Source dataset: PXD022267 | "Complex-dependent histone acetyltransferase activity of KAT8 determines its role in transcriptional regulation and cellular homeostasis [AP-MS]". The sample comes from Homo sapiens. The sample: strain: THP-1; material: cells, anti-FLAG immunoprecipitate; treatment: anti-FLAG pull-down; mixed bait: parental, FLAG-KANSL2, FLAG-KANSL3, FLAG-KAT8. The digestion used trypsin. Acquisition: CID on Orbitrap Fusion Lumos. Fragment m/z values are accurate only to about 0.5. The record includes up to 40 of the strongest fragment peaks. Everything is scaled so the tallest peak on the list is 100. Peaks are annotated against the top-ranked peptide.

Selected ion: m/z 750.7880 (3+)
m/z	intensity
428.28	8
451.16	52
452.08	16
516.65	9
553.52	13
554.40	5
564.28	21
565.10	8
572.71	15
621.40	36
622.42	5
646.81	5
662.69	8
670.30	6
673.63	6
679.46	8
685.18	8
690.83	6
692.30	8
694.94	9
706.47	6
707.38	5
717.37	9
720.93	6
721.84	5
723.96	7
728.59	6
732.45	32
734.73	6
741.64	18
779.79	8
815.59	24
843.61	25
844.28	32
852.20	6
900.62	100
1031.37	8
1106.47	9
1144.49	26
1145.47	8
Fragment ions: {"y1 +K[TMTpro]": 451.16, "y2 +I": 564.28, "y4 +AG": 692.30, "y8": 1106.47, "y8^2": 553.52, "b4": 717.37, "b6 +WQ": 1031.37, "b7 +I": 1144.49, "b7^2": 572.71, "b9^2 +PF": 694.94, "b11^2 +LG": 779.79, "b12^2 +A": 815.59, "b13^2 +G": 843.61, "b14^2 +I": 900.62, "y3 or b8^2": 621.40, "y1 isotope": 452.08, "y2 isotope": 565.10, "b7 isotope": 1145.47}
Putative peptide: [TMTpro]-DLIAWQIPFLGAGIK[TMTpro] [99%]
Modified residues: a TMTpro tag on the N-terminus and a TMTpro tag on K15; Molecular formula: C96[13C]14H174N20[15N]4O25; Precursor error: -0.5 ppm; From protein: Dedicator of cytokinesis protein 2 (DOCK2, Q92608); Residues: 1571-1585; Taxon: Homo sapiens; Measured neutral mass: 2249.342 Da; Order not fixed by the main ion series: D1-A4, W5-Q6, P8-F9, L10-G11